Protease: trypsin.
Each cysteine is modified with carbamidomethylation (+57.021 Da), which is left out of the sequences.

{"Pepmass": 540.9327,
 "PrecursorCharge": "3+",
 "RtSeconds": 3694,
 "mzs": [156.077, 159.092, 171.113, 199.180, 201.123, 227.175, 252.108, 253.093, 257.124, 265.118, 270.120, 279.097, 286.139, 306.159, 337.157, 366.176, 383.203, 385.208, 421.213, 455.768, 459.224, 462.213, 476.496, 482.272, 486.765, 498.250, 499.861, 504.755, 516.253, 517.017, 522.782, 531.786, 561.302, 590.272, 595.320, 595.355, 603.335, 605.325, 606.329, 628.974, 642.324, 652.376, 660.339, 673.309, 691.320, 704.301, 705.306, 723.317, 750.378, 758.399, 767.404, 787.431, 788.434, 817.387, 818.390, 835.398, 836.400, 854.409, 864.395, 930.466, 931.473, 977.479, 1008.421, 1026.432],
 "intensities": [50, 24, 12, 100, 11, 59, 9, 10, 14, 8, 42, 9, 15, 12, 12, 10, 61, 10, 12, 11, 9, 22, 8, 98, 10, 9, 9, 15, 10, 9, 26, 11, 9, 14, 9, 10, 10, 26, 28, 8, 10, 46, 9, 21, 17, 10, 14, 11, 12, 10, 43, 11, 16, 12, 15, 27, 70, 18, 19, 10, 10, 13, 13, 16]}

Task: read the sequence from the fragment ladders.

The precursor has m/z 540.9327 and charge 3+, which gives a neutral mass of 1619.776 Da.

y ions in order from the C-terminus, measured from water plus a proton (19.018):
y1 156.077: +137.059 = H
y2 270.120: +114.043 = N
y3 383.203: +113.083 = L/I
y4 482.272: +99.069 = V
y5 595.355: +113.083 = L/I
y6 652.376: +57.021 = G
y7 767.404: +115.028 = D
y8 930.466: +163.062 = Y
Remaining mass between the last y ion and MH+: 690.32 = residues left unassigned

The b-ion series, read from the N-terminus, with a start of 1.007 (one proton):
b 462.213: +461.206 = residues left unassigned
b 590.272: +128.059 = Q
b 691.320: +101.048 = T
b 1026.432: +335.112 = residues left unassigned

From these steps alone: [461.206 Da]QTYDGLVLNH. L is written for L/I.

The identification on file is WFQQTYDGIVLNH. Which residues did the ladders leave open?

WFQ weighs 461.206, for the gap of 461.206.
Calculated mass 1619.773 Da; observed 1619.776 Da.

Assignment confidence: confident
Assigned peaks:
m/z 156.08: y1
m/z 270.12: y2
m/z 383.20: y3
m/z 482.27: y4
m/z 595.36: y5
m/z 652.38: y6
m/z 767.40: y7
m/z 930.47: y8
m/z 462.21: b3
m/z 590.27: b4
m/z 691.32: b5
m/z 1026.43: b8
m/z 252.11: y2-H2O
m/z 253.09: y2-NH3
m/z 366.18: y3-NH3
m/z 750.38: y7-NH3
m/z 673.31: b5-H2O
m/z 1008.42: b8-H2O
m/z 306.16: a2
m/z 171.11: internal GI
m/z 257.12: internal QQ
m/z 265.12: internal TY
m/z 279.10: internal YD
m/z 286.14: internal DGI
m/z 385.21: internal DGIV
m/z 159.09: immonium W
m/z 931.47: y8 isotope